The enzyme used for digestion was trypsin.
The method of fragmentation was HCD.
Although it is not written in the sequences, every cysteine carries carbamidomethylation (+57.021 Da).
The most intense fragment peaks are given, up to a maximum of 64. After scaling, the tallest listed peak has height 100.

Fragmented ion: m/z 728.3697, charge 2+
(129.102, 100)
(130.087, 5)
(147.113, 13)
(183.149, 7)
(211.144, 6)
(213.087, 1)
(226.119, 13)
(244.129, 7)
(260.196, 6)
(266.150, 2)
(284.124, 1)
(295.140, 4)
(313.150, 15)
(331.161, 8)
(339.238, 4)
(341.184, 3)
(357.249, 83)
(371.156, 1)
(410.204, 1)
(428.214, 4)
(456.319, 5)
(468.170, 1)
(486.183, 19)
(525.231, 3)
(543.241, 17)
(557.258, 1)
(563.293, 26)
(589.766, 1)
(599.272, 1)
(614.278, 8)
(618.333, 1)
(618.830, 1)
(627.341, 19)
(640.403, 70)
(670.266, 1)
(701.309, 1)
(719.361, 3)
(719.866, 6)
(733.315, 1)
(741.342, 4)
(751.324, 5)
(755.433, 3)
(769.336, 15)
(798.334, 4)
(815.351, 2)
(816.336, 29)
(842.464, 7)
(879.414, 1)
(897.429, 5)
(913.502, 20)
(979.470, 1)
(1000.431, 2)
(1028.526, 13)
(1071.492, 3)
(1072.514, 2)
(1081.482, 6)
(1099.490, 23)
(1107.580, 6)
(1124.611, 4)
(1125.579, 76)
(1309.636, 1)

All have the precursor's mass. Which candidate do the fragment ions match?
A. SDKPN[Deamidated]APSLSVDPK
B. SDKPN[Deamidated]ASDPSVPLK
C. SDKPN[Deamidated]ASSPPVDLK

Answer: B
Counting the matched b and y ions gives 12 for A, 21 for B and 15 for C.

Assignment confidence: 99%
Peak labels: 129.102 y1-H2O, 357.249 y3, 1125.579 y11, 640.403 y6, 816.336 b8, 563.293 y11²⁺, 1099.490 b11, 913.502 y9, 486.183 int PN[Deamidated]ASD, 627.341 y12²⁺, 543.241 b5, 313.150 b3-H2O, 147.113 y1, 1028.526 y10, 331.161 b3, 614.278 b6, 244.129 int DK, 183.149 int PL-CO, 842.464 y8, 211.144 int PL, 1081.482 b11-H2O, 260.196 y2, 130.087 y1-NH3, 456.319 y4, 428.214 b4, 798.334 b8-H2O, 339.238 y3-H2O, 755.433 y7, 1071.492 a11, 719.361 prec-H2O²⁺, 341.184 int DKP, 525.231 b5-H2O, 1000.431 b10, 284.124 int PN[Deamidated]A, 618.830 y12-NH3²⁺, 701.309 b7, 371.156 int PN[Deamidated]AS, 410.204 b4-H2O, 213.087 int PN[Deamidated], 1309.636 b13, 589.766 b12-H2O²⁺, 618.333 y12-H2O²⁺